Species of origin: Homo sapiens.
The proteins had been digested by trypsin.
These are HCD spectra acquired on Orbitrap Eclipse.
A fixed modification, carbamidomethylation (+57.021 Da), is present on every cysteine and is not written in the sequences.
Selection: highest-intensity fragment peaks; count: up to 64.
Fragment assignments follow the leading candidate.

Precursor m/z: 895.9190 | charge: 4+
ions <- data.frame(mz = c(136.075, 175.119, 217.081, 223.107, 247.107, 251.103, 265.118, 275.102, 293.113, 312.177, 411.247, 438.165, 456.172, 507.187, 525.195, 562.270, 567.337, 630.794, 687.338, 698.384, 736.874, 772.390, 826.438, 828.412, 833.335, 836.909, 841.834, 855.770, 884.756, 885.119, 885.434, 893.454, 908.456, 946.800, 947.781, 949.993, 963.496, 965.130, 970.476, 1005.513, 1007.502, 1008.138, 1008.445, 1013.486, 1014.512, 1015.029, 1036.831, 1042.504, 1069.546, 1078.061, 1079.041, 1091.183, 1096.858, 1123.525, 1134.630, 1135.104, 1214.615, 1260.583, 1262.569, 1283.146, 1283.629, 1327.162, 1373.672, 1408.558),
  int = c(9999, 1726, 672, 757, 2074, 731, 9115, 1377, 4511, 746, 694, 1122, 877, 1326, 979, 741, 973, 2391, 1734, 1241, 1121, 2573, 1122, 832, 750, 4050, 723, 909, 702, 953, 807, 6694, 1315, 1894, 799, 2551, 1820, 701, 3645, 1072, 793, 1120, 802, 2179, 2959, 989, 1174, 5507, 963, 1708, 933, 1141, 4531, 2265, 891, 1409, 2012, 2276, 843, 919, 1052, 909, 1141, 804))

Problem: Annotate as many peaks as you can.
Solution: 136.08 imm(Y) | 175.12 y1 | 217.08 SE internal | 223.11 YS-CO internal | 251.10 YS internal | 265.12 a2 | 275.10 b2-H2O | 293.11 b2 | 312.18 y2 | 411.25 y3 | 438.17 b3-H2O | 456.17 b3 | 525.20 b4-H2O | 562.27 y9 2+ | 567.34 y5 | 630.79 y10 2+ | 687.34 y11 2+ | 698.38 y6 | 736.87 y12 2+ | 772.39 y13 2+ | 826.44 y7 | 828.41 y14-NH3 2+ | 833.34 b14-NH3 2+ | 836.91 y14 2+ | 841.83 b14 2+ | 855.77 y21 3+ | 893.45 y15 2+ | 908.46 y23 3+ | 946.80 y24 3+ | 949.99 y16 2+ | 963.50 y8 | 970.48 y25 3+ | 1005.51 y17-NH3 2+ | 1013.49 y26 3+ | 1042.50 y27 3+ | 1069.55 y18-NH3 2+ | 1078.06 y18 2+ | 1096.86 y28 3+ | 1123.53 y9 | 1214.62 y20 2+ | 1260.58 y10 | 1283.15 y21 2+ | 1373.67 y11 | 1408.56 b12-H2O

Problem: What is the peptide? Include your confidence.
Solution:
1. EYYSEADASHCIQQILEAVLHCHQMGVVHR, confident, 99%

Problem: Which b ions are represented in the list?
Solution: b2, b3 and b14.

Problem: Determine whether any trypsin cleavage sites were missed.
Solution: Count: 0.